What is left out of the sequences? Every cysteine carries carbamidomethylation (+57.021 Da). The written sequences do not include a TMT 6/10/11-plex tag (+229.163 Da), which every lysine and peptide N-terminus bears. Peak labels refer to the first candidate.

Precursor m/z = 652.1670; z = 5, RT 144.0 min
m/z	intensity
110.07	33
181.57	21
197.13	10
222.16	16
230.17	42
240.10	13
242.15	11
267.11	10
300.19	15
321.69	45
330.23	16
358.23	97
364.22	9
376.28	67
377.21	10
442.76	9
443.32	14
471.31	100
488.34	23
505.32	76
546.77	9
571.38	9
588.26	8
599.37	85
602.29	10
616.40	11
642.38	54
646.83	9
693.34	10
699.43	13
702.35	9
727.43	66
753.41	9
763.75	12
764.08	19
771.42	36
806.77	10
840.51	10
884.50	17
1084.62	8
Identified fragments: 376.28 y1 +K, 505.32 y2 +E, 642.38 y3 +H, 321.69 y3^2, 771.42 y4 +E, 884.50 y5 +L, 442.76 y5^2, 1084.62 y7 +SL, 763.75 y17^3, 358.23 b1 +Q, 471.31 b2 +I, 599.37 b3 +Q, 727.43 b4 +Q, 840.51 b5 +L, 753.41 y4-18, 377.21 y4-18^2, 330.23 a1, 443.32 a2, 571.38 a3, 699.43 a4, 242.15 int. IQ, 267.11 int. EH, 110.07 Imm-H, 230.17 tag ion, 764.08 y17^3 iso1
Rank 1: QIQQLQGELQHLREEISLLEHEK [0.99]
Modified residues: only the fixed ones
Explained intensity: 82%
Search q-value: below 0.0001
Protein's organism: Mus musculus
Neutral mass: 3255.799 Da

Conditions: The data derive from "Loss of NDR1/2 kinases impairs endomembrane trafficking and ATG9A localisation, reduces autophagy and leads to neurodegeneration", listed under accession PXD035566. The material is from Mus musculus. The peptides come from proteins digested with trypsin. Instrument and fragmentation method: Orbitrap Eclipse, HCD.